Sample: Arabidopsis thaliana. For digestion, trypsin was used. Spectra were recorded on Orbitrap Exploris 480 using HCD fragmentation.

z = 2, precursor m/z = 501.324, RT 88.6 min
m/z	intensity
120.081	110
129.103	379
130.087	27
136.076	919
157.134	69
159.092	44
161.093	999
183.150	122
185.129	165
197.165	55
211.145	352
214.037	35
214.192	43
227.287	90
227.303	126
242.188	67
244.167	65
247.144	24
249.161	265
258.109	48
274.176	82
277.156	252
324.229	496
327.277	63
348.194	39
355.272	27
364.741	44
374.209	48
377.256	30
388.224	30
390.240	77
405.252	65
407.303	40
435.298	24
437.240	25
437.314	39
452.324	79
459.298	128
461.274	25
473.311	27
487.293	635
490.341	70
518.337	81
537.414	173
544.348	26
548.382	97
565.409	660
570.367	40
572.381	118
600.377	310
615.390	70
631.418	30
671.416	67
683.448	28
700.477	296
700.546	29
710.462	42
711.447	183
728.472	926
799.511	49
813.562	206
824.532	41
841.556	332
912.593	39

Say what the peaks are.
136.076 → imm(Y)
157.134 → internal-LA-CO
161.093 → y2
183.150 → internal-LP-CO
185.129 → internal-LA
211.145 → internal-LP
214.192 → a2
242.188 → b2
249.161 → internal-IY-CO
274.176 → y3
277.156 → internal-IY
324.229 → internal-LPL
348.194 → internal-YLA
364.741 → b6++
390.240 → internal-LIY
435.298 → b4-NH3
437.240 → y4
437.314 → internal-LPLI
452.324 → b4
461.274 → internal-IYLA
487.293 → internal-PLIY
537.414 → a5
548.382 → b5-NH3
565.409 → b5
600.377 → internal-PLIYL
671.416 → internal-PLIYLA
700.477 → a6
710.462 → b6-H2O
711.447 → b6-NH3
728.472 → b6
813.562 → a7
824.532 → b7-NH3
841.556 → b7
912.593 → b8

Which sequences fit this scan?
1. KLPLIYLAA (confidence 0.99)